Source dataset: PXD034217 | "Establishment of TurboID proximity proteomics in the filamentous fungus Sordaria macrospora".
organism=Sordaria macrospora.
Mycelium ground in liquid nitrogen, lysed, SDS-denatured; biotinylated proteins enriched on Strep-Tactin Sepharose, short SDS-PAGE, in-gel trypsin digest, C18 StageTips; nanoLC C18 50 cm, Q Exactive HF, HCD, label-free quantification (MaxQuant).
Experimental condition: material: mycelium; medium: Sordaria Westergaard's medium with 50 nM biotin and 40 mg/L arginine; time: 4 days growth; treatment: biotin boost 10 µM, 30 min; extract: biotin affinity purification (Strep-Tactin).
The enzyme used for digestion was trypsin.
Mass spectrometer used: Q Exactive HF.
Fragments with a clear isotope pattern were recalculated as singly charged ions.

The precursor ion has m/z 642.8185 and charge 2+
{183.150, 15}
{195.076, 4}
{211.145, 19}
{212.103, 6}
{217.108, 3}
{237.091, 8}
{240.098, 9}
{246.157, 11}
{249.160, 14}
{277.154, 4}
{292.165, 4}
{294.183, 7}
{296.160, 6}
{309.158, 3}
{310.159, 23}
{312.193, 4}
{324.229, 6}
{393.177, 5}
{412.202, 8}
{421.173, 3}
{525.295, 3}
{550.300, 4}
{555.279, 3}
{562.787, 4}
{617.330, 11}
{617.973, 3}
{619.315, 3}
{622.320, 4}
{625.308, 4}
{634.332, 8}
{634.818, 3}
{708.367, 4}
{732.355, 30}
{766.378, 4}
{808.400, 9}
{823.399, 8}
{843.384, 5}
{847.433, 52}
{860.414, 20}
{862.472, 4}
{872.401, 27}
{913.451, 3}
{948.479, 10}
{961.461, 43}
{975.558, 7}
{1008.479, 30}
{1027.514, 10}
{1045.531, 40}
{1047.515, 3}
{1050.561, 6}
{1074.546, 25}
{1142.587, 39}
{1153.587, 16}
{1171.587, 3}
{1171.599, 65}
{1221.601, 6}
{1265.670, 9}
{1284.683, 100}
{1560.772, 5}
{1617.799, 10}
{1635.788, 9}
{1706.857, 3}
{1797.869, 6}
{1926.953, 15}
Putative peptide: [Formyl]-NPPTPQEQAFK (80%) or another sequence or form (20%)
Explained peaks: 212.103 [a2+] | 240.098 [b2+] | 277.154 [y2-NH3+] | 294.183 [y2+] | 296.160 [int(PPT)] | 309.158 [a3+] | 421.173 [b4-NH3+] | 562.787 [y10-H2O++] | 622.320 [y5+] | 847.433 [y7+] | 948.479 [y8+] | 1027.514 [y9-H2O+] | 1045.531 [y9+] | 1142.587 [y10+]